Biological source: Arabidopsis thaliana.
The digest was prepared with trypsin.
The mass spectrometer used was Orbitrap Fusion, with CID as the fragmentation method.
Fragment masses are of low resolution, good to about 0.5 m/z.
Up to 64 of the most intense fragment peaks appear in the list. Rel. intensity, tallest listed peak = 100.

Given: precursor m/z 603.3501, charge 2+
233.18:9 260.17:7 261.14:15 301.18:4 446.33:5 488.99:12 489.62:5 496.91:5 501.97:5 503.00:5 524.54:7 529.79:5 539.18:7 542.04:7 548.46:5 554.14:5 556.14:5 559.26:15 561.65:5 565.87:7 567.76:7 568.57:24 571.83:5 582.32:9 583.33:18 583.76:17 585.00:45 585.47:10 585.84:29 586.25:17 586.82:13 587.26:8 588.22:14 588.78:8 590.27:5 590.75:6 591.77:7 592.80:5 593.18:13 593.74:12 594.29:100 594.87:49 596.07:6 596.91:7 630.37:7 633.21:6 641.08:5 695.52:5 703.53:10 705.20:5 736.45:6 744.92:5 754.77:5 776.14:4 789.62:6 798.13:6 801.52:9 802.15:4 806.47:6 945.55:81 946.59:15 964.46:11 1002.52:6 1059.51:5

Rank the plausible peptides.
- FLGSNGALSIVK: 98%

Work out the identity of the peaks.
594.29,parent-H2O++
945.55,y10+
946.59,y10+ iso1
261.14,b2+
559.26,y5+ or b6-NH3+
233.18,a2+
801.52,y8+
1059.51,b11+
446.33,y4+

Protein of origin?
(thale cress) hypothetical protein (AT9943_LOCUS13772, A0A7G2EY84), residues 164 to 175; number of other genes with the same peptide: 4.